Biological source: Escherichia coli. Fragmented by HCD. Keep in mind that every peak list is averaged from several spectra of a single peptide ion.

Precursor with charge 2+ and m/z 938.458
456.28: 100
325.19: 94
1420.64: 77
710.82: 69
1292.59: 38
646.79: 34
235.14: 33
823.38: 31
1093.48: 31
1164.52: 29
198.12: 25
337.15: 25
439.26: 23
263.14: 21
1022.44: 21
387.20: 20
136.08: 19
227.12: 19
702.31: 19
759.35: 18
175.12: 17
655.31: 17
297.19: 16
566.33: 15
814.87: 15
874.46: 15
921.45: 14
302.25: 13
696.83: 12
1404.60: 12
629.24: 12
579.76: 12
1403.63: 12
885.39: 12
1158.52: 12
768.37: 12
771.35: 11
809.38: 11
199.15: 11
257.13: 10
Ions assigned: 136.08 imm Y; 235.14 a2; 257.13 QQ internal; 263.14 b2; 325.19 PQV internal; 439.26 y4-NH3; 456.28 y4; 646.79 b12++; 702.31 b13-NH3++; 710.82 b13++; 759.35 b14++; 771.35 b7; 814.87 b15-NH3++; 823.38 b15++; 885.39 b8; 1022.44 b9; 1093.48 b10; 1164.52 b11; 1292.59 b12; 1403.63 b13-NH3; 1420.64 b13
Putative peptide: VYAGNEHNHAAQQPQVL, 99%
Elemental formula: C81H122N26O26
Calculated mass: 1874.9024 Da
Explained intensity: 71%
Organism: Escherichia coli
Order taken from the database: V1-Y2, A3-H7, V16-L17